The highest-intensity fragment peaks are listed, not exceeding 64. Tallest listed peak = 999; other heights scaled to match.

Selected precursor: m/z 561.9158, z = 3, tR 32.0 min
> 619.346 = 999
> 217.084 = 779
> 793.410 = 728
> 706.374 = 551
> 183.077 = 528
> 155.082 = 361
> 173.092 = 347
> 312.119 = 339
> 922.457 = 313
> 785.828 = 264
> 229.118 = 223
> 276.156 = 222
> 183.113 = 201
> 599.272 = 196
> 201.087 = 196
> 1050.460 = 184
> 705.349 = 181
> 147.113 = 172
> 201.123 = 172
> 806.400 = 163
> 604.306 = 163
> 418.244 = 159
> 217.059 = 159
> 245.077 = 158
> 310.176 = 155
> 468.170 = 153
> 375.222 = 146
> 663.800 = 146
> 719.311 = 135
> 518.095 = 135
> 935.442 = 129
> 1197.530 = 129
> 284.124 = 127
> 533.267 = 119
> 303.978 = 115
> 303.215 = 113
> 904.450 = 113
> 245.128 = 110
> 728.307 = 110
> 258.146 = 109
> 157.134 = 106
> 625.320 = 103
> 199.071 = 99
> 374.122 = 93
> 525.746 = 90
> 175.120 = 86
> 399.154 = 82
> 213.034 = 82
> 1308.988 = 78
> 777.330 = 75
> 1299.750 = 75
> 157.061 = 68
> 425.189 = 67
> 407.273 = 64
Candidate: LDEEFDETTADDRK
Confidence: 99%
Modified residues: none | Elemental formula: C69H106N18O31 | Monoisotopic mass: 1682.7271 Da | Precursor error: -0.9 ppm | Bonds covered: 13 of 13 | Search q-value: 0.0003 | Organism: Danio rerio | Neutral mass: 1682.726 Da
Labelled peaks: 147.11 y1+, 201.12 a2+, 229.12 b2+, 303.22 y2+, 374.12 int DEE, 418.24 y3+, 525.75 y9++, 533.27 y4+, 599.27 y10++, 604.31 y5+, 663.80 y11++, 705.35 y6+, 719.31 y12-H2O++, 728.31 y12++, 785.83 y13++, 806.40 y7+, 935.44 y8+, 1050.46 y9+, 1197.53 y10+

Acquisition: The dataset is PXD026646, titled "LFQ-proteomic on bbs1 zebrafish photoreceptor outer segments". The sample material stems from Danio rerio. Outer segments isolated from dissected retinae, sucrose gradient enrichment, iST kit digestion (trypsin), iRT spike-in; nanoLC C18 (M-Class) on Q Exactive HF-X, DDA top20 HCD, label-free quantification. Sample conditions: material: photoreceptor outer segments (retina); genotype: wild type sibling; time: adult, 5 months; extract: sucrose gradient enriched outer segments. The proteins had been digested by trypsin. Fragmentation technique: HCD.